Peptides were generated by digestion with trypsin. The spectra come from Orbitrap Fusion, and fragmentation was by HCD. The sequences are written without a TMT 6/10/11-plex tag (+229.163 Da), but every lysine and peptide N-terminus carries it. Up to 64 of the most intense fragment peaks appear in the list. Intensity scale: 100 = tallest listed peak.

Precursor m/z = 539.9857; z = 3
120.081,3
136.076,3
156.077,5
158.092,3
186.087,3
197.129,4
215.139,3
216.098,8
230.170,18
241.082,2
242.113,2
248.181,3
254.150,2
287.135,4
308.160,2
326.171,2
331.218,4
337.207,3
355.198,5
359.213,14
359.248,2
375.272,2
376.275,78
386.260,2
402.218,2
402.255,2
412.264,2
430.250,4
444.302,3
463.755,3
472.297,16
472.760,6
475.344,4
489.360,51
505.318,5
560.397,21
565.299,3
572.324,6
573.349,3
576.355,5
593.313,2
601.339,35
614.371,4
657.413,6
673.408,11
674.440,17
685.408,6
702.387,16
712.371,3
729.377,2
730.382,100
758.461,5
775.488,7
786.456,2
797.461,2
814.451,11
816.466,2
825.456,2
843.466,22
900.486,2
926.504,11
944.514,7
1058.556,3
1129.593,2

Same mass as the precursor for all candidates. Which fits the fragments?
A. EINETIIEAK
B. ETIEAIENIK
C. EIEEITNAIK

C fits best. b and y ions that find a matching peak: 4 for A, 6 for B and 13 for C.

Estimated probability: 99%
Assignments:
b4 730.38
y1 376.28
y2 489.36
b3 601.34
b5 843.47
y3 560.40
tag ion 230.17
y4 674.44
a4 702.39
b2 472.30
b1 359.21
b6-H2O 926.50
int. TN 216.10
y5 775.49
b6 944.51
y4-NH3 657.41
y5-NH3 758.46
a1 331.22
int. TNA 287.14
int. IT-H2O 197.13
a2 444.30
b4-H2O 712.37
int. NA-CO 158.09
a3 573.35
b7 1058.56
int. IT 215.14
int. NA 186.09
b5-H2O 825.46
b8 1129.59
y1-NH3 359.25